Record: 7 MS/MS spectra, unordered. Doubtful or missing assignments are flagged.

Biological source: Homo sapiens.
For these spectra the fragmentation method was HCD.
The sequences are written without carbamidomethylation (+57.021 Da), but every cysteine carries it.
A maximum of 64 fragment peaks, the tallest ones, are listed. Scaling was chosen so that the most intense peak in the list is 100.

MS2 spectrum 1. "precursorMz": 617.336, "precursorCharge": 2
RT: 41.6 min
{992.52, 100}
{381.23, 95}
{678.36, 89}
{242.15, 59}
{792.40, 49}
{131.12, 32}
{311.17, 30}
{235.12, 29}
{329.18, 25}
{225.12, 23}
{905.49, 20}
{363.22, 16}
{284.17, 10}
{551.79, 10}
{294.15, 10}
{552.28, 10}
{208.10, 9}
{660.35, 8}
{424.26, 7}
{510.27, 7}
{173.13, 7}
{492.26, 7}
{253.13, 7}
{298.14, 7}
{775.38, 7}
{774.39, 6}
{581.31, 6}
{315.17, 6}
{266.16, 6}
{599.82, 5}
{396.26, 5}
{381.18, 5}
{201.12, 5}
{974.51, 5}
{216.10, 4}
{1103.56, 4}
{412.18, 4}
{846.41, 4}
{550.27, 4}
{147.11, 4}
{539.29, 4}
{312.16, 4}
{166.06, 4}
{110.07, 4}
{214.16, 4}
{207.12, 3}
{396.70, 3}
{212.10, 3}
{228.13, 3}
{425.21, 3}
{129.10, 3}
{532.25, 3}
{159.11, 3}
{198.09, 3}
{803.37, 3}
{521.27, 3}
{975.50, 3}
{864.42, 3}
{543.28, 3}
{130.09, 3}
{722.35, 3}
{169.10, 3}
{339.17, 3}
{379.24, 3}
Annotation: y1 (147.11), y2 (284.17), y3 (381.23), y4 (510.27), y5 (581.31), y6 (678.36), y7 (792.40), y7^2 (396.70), y8 (905.49), y9 (992.52), b2 (242.15), b3 (329.18), y1-H2O (129.10), y1-NH3 (130.09), y2-H2O (266.16), y3-H2O (363.22), y4-H2O (492.26), y6-H2O (660.35), y7-H2O (774.39), y7-NH3 (775.38), y9-H2O (974.51), y9-NH3 (975.50), y10-NH3 (1103.56), y10-H2O^2 (551.79), y10-NH3^2 (552.28), b2-NH3 (225.12), b3-H2O (311.17), b3-NH3 (312.16), b4-H2O (424.26), b5-NH3 (539.29), a2 (214.16), internal PA (169.10), internal SI-CO (173.13), internal QS-H2O (198.09), internal SI (201.12), internal PH-CO (207.12), internal NP (212.10), internal QS (216.10), internal IN (228.13), internal PH (235.12), internal PAE (298.14), internal SIN (315.17), internal NPAE (412.18), internal PAEPH (532.25), immonium H (110.07)
Top hit: LQSINPAEPHK 99%
Neutral mass: 1232.657 Da

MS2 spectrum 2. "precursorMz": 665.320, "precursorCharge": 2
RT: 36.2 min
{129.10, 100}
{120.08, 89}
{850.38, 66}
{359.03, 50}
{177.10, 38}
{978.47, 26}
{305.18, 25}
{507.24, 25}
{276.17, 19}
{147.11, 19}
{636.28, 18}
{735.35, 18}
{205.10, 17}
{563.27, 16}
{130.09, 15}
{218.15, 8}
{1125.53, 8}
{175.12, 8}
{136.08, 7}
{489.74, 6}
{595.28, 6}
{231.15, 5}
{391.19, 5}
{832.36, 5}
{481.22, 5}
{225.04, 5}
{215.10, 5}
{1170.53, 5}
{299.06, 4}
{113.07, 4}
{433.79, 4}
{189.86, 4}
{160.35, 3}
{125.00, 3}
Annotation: y1 (147.11), y2 (218.15), y3 (305.18), y5 (507.24), y6 (636.28), y7 (735.35), y8 (850.38), y9 (978.47), y9^2 (489.74), y10^2 (563.27), b2 (205.10), b5 (595.28), y1-H2O (129.10), y1-NH3 (130.09), y8-H2O (832.36), y9-NH3^2 (481.22), a2 (177.10), internal DV (215.10), internal FK (276.17), internal FKD (391.19), immonium F (120.08)
Top hit: GFFKDVESDSAK 99%
Neutral mass: 1328.625 Da

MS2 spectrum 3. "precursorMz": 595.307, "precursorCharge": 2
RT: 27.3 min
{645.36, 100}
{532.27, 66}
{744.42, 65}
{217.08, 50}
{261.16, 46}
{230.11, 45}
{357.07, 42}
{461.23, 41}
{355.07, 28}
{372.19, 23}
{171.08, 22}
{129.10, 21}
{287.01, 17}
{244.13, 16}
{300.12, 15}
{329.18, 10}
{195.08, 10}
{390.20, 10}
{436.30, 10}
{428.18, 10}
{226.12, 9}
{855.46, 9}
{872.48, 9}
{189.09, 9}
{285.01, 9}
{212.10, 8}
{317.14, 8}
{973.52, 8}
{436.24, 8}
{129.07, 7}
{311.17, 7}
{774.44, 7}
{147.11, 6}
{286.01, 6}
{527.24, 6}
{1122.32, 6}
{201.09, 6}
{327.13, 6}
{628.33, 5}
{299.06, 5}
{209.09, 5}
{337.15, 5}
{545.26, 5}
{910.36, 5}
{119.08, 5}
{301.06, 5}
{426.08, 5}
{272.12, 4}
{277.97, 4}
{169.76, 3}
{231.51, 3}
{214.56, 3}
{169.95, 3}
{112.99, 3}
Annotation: y1 (147.11), y2 (261.16), y3 (390.20), y4 (461.23), y5 (532.27), y6 (645.36), y7 (744.42), y8 (872.48), y9 (973.52), b2 (217.08), b5 (545.26), y1-H2O (129.10), y2-NH3 (244.13), y3-H2O (372.19), y6-NH3 (628.33), y8-NH3 (855.46), b3-H2O (300.12), b4-H2O (428.18), b5-H2O (527.24), a2 (189.09), internal AE (201.09), internal TQ-H2O (212.10), internal TQ (230.11), internal AAE (272.12), internal TQV-H2O (311.17), internal TQV (329.18)
Top hit: TDTQVLAAENK 99%
Neutral mass: 1188.599 Da

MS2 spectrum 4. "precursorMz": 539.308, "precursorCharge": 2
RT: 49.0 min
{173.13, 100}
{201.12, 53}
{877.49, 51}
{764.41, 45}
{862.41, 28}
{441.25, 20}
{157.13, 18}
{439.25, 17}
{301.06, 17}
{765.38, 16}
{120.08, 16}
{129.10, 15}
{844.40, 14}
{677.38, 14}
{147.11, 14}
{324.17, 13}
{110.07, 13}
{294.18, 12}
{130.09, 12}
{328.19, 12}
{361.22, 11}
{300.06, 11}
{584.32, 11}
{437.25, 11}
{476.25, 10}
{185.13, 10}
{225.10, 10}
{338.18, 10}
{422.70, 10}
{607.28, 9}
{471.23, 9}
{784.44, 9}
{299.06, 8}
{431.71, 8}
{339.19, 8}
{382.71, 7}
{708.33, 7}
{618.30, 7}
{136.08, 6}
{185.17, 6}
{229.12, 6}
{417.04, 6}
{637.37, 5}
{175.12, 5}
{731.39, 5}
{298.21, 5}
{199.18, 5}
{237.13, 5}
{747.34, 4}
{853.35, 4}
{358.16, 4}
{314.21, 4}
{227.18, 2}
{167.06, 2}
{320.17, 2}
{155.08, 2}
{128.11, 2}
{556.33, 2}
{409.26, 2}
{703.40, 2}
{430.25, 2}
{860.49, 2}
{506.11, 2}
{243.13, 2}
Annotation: y1 (147.11), y2 (294.18), y3 (441.25), y5 (677.38), y5^2 (339.19), y6 (764.41), y6^2 (382.71), y7 (877.49), y7^2 (439.25), b2 (201.12), b3 (314.21), b6 (637.37), b7 (784.44), y1-H2O (129.10), y1-NH3 (130.09), y7-H2O^2 (430.25), a2 (173.13), internal LL-CO (199.18), internal SH (225.10), internal LL (227.18), internal HV (237.13), internal LSH-H2O (320.17), internal SHV (324.17), internal LSH (338.18), internal LSHV (437.25), immonium H (110.07), immonium F (120.08)
Top hit: SLLSHVFFK 99%
Neutral mass: 1076.601 Da

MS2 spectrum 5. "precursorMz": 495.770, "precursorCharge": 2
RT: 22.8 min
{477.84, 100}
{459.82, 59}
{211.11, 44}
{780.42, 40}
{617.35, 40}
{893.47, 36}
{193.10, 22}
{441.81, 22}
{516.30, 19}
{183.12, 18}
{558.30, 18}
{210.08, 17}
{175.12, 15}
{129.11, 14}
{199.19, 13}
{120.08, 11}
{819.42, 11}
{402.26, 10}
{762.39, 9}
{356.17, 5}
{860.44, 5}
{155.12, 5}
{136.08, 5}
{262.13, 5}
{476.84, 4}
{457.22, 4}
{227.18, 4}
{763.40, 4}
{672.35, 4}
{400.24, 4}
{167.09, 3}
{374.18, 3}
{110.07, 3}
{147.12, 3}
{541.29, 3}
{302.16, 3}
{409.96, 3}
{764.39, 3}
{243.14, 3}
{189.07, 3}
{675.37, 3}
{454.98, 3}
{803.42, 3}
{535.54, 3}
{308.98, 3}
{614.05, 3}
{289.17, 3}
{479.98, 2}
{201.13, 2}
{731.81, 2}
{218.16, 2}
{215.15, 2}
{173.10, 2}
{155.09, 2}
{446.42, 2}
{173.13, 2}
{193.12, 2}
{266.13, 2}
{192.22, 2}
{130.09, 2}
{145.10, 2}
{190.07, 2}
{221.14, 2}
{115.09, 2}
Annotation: y8 (893.47), y4-NH3^2 (193.12), y7-H2O (762.39)
Top hit: PIYTNIGGR 60%
Neutral mass: 989.525 Da

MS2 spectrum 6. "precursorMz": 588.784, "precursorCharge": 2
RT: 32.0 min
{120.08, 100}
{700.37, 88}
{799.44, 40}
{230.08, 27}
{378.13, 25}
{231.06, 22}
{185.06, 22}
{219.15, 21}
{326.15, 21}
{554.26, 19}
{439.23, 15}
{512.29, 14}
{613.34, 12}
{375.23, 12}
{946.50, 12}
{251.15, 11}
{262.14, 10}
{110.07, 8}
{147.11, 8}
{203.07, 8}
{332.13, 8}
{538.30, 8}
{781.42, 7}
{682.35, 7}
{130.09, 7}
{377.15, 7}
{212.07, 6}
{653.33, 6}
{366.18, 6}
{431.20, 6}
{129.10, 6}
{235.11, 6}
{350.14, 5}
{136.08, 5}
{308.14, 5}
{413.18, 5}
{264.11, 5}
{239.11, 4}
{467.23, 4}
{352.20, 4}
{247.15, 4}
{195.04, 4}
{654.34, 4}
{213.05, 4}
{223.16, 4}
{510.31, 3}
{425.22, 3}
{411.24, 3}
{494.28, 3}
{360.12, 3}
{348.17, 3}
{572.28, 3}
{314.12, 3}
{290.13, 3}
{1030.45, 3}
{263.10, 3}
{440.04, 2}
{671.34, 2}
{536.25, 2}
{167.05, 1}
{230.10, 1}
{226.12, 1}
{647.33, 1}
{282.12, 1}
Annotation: y1 (147.11), y2 (262.14), y3 (375.23), y4 (512.29), y5 (613.34), y6 (700.37), y7 (799.44), y8 (946.50), b2 (231.06), b3 (378.13), b9 (1030.45), y1-H2O (129.10), y1-NH3 (130.09), y4-H2O (494.28), y6-H2O (682.35), y7-H2O (781.42), b2-H2O (213.05), b3-H2O (360.12), a2 (203.07), a3 (350.14), internal FV-CO (219.15), internal HL-CO (223.16), internal N[+0.9840]F-CO (235.11), internal TH (239.11), internal FV (247.15), internal HL (251.15), internal N[+0.9840]F (263.10), internal STH-H2O (308.14), internal STH (326.15), internal THL (352.20), internal HLD (366.18), internal VSTH (425.22), internal STHL (439.23), internal THLD (467.23), immonium H (110.07), immonium F (120.08)
Top hit: DN[+0.9840]FVSTHLDK 99%
Neutral mass: 1175.553 Da

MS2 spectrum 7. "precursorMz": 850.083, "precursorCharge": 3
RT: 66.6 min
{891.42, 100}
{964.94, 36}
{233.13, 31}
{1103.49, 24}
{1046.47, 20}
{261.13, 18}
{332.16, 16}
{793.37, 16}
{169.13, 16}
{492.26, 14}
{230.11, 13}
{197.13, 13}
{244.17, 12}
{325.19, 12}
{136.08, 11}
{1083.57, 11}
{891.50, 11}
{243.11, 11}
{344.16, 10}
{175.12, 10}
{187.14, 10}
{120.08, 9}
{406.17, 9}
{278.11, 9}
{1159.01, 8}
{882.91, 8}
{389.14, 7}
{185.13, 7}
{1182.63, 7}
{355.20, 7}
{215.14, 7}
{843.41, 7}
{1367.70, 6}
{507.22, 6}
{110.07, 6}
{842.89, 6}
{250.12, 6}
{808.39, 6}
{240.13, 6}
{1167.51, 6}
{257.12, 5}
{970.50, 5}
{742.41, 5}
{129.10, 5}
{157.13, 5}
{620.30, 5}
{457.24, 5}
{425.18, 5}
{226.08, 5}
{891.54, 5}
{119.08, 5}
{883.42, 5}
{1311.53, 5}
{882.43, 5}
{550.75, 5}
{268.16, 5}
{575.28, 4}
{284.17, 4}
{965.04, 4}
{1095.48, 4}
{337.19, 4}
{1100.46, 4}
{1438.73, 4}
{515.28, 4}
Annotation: y1 (175.12), y4 (492.26), y6 (808.39), y8^2 (550.75), y13^2 (793.37), b2 (215.14), b4 (457.24), b5 (620.30), y15-H2O^2 (882.43), b2-H2O (197.13), b3-H2O (325.19), a2 (187.14), internal TQN (344.16), internal PVGT (355.20), internal QNY (406.17), internal NYF (425.18), internal TQNY (507.22), immonium F (120.08), immonium Y (136.08)
Top hit: ITQNYFPVGTVVEYECRPGYR 90%
Neutral mass: 2547.227 Da